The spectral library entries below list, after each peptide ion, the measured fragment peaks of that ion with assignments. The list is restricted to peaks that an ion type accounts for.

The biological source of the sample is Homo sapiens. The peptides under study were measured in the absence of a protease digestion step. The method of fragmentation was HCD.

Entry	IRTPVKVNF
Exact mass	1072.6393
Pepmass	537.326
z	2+
mass/charge | RA | ion
:-: | :-: | :-:
120.080 | 0.65 | F immonium
263.103 | 0.23 | y2-NH3
270.190 | 0.43 | b2
280.129 | 0.37 | y2
371.245 | 0.25 | b3
388.761 | 0.51 | b7-H2O++
397.764 | 0.43 | b7++
539.368 | 0.70 | a5
567.361 | 0.97 | b5
695.459 | 1.00 | b6
END
Reliability: fairly confident, 95%

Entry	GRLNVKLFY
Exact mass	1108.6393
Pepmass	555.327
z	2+
mass/charge | RA | ion
:-: | :-: | :-:
120.081 | 1.00 | F immonium
136.075 | 0.15 | Y immonium
182.081 | 0.16 | y1
197.102 | 0.13 | b2-NH3
329.151 | 0.26 | y2
382.250 | 0.28 | b7-H2O++
391.256 | 0.29 | b7++
441.258 | 0.27 | b4
512.331 | 0.55 | a5
540.325 | 0.50 | b5
668.421 | 0.88 | b6
END
Reliability: confident, 99%

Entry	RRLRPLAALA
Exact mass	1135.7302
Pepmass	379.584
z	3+
mass/charge | RA | ion
:-: | :-: | :-:
112.087 | 0.03 | R-NH3 immonium
157.109 | 0.04 | b2++
203.139 | 0.13 | y2
283.188 | 0.07 | b4-NH3++
291.704 | 0.05 | b4++
331.716 | 0.04 | b5-NH3++
340.225 | 0.02 | b5++
388.257 | 0.16 | b6-NH3++
396.769 | 0.21 | b6++
423.286 | 0.05 | b7-H2O++
423.775 | 0.40 | b7-NH3++
432.288 | 1.00 | b7++
438.285 | 0.04 | RPLA internal
458.806 | 0.03 | b8-H2O++
459.292 | 0.35 | b8-NH3++
467.807 | 0.86 | b8++
524.355 | 0.03 | b9++
524.853 | 0.04 | b9++ isotope
END
Reliability: confident, 99%